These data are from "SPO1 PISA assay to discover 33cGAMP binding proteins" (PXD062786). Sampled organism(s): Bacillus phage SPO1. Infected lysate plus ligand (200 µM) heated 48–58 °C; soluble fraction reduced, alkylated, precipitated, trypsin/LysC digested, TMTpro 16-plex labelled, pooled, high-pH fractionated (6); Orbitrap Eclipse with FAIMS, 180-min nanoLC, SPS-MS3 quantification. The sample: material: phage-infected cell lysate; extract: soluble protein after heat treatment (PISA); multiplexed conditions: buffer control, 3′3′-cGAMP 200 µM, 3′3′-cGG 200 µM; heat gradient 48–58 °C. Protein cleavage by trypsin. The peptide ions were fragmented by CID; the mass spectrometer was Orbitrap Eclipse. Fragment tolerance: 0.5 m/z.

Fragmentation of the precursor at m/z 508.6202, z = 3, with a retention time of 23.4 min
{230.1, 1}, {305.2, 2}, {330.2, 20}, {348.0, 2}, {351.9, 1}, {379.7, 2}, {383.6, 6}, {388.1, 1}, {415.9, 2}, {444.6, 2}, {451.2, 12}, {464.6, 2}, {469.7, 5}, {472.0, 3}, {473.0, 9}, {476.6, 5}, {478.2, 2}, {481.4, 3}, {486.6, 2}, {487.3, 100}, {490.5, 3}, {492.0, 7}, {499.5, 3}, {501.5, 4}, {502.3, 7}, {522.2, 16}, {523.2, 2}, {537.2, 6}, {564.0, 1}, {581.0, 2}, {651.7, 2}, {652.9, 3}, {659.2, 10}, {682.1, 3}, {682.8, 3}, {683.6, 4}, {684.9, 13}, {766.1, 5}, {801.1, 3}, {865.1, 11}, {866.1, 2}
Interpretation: [TMTpro]-M[Oxidation]ENAVHAK[TMTpro]
Confidence: very high
Runners-up: none close
Modifications: a TMTpro tag on the N-terminus, oxidation on M1 and a TMTpro tag on K8 | Formula: C53[13C]14H112N14[15N]4O19S | Monoisotopic mass: 1522.8423 Da | Bonds covered: 4 of 7 | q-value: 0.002 | Peptide ends: one end was not made by the enzyme
Peak assignments:
{230.1, 1} [unassigned], {305.2, 2} [unassigned], {330.2, 20} [y3(2+)], {348.0, 2} [unassigned], {351.9, 1} [unassigned], {379.7, 2} [unassigned], {383.6, 6} [b4(2+)], {388.1, 1} [unassigned], {415.9, 2} [unassigned], {444.6, 2} [unassigned], {451.2, 12} [y1], {464.6, 2} [unassigned], {469.7, 5} [unassigned], {472.0, 3} [unassigned], {473.0, 9} [unassigned], {476.6, 5} [unassigned], {478.2, 2} [unassigned], {481.4, 3} [unassigned], {486.6, 2} [unassigned], {487.3, 100} [unassigned], {490.5, 3} [unassigned], {492.0, 7} [unassigned], {499.5, 3} [unassigned], {501.5, 4} [b6(2+)], {502.3, 7} [unassigned], {522.2, 16} [y2], {523.2, 2} [y2 isotope], {537.2, 6} [unassigned], {564.0, 1} [unassigned], {581.0, 2} [unassigned], {651.7, 2} [unassigned], {652.9, 3} [unassigned], {659.2, 10} [y3], {682.1, 3} [unassigned], {682.8, 3} [unassigned], {683.6, 4} [unassigned], {684.9, 13} [unassigned], {766.1, 5} [b4], {801.1, 3} [unassigned], {865.1, 11} [b5], {866.1, 2} [b5 isotope]